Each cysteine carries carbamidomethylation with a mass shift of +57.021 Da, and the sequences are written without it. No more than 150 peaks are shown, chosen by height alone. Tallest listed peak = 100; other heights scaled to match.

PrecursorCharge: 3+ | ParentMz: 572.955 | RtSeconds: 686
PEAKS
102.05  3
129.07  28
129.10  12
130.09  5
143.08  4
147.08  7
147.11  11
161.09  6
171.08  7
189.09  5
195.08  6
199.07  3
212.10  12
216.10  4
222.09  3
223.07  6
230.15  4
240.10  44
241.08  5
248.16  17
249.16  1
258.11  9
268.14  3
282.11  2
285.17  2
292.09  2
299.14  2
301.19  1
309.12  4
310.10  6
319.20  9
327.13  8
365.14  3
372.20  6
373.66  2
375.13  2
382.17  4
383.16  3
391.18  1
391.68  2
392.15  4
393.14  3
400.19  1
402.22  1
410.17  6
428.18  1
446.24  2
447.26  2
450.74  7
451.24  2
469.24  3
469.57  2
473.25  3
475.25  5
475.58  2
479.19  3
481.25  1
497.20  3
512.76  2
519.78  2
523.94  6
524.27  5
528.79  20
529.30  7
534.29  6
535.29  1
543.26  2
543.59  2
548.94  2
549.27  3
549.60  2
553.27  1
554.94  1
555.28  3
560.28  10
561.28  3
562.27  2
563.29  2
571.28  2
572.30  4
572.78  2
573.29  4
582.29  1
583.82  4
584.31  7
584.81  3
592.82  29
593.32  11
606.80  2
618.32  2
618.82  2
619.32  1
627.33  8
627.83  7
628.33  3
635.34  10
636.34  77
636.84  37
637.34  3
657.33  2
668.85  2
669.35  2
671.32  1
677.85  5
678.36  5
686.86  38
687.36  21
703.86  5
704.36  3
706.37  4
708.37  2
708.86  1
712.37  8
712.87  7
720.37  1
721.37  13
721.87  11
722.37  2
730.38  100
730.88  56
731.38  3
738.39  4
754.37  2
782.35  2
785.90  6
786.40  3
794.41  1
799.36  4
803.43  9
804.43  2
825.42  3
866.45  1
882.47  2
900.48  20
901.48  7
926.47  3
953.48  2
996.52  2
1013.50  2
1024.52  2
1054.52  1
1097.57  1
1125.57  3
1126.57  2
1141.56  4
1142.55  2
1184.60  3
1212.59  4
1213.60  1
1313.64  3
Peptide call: EQSTSQRPPATSQATK, near certain
Modifications: none; Formula: C69H117N23O28; Calculated mass: 1715.8438 Da; Observed mass: 1715.843 Da
Peak labels:
730.38  y14(2+)
636.34  y12(2+)
730.88  y14(2+) iso1
240.10  b2-H2O
686.86  y13(2+)
636.84  y12(2+) iso1
592.82  y11(2+)
687.36  y13(2+) iso1
528.79  y10(2+)
900.48  y9
248.16  y2
721.37  y14-H2O(2+)
129.10  y1-H2O
721.87  y14-H2O(2+) iso1
147.11  y1
593.32  y11(2+) iso1
635.34  y6
258.11  b2
803.43  y8
319.20  y3
327.13  b3-H2O
627.33  y12-H2O(2+)
627.83  y12-NH3(2+)
171.08  internal ST-H2O
529.30  y10(2+) iso1
901.48  y9 iso1
450.74  y9(2+)
584.31  y11-NH3(2+)
785.90  y15-NH3(2+)
372.20  internal SQR
161.09  internal ST-CO
534.29  y5
241.08  b2-NH3
677.85  y13-H2O(2+)
678.36  y13-H2O(2+) iso1
130.09  y1-NH3
189.09  internal ST
799.36  b7-H2O
706.37  y7
583.82  y11-H2O(2+)
216.10  internal QS
230.15  y2-H2O
786.40  y15-NH3(2+) iso1
102.05  a1
637.34  y12(2+) iso2
473.25  internal TSQR
584.81  y11-NH3(2+) iso1
731.38  y14(2+) iso2
628.33  y12-NH3(2+) iso1
882.47  y9-H2O
447.26  y4
722.37  y14-H2O(2+) iso2
804.43  y8 iso1
285.17  internal QR
451.24  y9(2+) iso1
519.78  y10-H2O(2+)
582.29  internal PPATSQ
794.41  y15(2+)
400.19  b7-H2O(2+)
249.16  y2 iso1
428.18  b4-H2O
301.19  y3-H2O
402.22  y8(2+)
535.29  y5 iso1

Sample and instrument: Recorded for this sample: run type: standard. The experiment used HCD for fragmentation. Source: synthetic peptides.